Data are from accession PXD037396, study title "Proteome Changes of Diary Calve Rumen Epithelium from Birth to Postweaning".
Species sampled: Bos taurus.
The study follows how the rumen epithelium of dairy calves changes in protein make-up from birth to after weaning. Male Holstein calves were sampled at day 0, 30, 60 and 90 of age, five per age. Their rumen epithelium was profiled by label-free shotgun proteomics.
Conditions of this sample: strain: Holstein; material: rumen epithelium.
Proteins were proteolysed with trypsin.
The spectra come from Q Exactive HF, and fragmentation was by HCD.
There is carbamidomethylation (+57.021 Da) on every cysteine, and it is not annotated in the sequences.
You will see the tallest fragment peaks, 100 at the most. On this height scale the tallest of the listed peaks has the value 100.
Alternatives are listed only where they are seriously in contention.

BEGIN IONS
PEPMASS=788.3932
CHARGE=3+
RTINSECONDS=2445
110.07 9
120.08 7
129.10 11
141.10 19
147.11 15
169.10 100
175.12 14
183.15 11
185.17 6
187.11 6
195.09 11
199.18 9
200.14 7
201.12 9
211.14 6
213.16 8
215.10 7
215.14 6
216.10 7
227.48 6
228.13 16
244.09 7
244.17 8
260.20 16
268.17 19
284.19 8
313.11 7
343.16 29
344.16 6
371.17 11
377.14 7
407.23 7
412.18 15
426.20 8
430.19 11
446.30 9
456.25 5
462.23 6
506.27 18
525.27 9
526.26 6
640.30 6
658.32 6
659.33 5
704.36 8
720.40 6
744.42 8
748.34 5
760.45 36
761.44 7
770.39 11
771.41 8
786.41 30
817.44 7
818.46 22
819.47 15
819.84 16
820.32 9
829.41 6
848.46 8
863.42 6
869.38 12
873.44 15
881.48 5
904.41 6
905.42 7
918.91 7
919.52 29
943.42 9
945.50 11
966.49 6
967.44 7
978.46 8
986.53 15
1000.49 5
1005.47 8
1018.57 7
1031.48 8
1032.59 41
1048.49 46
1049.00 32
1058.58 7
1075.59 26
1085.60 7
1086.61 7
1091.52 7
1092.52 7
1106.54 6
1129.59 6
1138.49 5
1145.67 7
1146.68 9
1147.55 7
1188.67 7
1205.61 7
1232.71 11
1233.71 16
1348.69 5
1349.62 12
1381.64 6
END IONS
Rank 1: PAVPLCWSEGHFTHGNDVVLK
ID confidence: 99%
Other contenders: none
Chemical formula: C107H159N29O30S; Calculated mass: 2362.1528 Da; Precursor mass error: +2.1 ppm; Explained intensity: 25%; Bond coverage: 11 of 20; Protein: V-set and immunoglobulin domain containing 8 (VSIG8, A0AAA9T246); Residues: 136-156; Species: Bos taurus; Measured neutral mass: 2362.158 Da; Order taken from the database: P1-A2, P4-L5, S8-H11, G15-V19
What each peak is: 110.07 = immonium H | 120.08 = immonium F | 129.10 = y1-H2O | 141.10 = a2 | 147.11 = y1 | 169.10 = b2 | 260.20 = y2 | 268.17 = b3 | 744.42 = y7 | 770.39 = y14(2+) | 863.42 = y15(2+) | 881.48 = y8 | 943.42 = y16(2+) | 1048.49 = y18(2+) | 1129.59 = y10 | 1381.64 = b12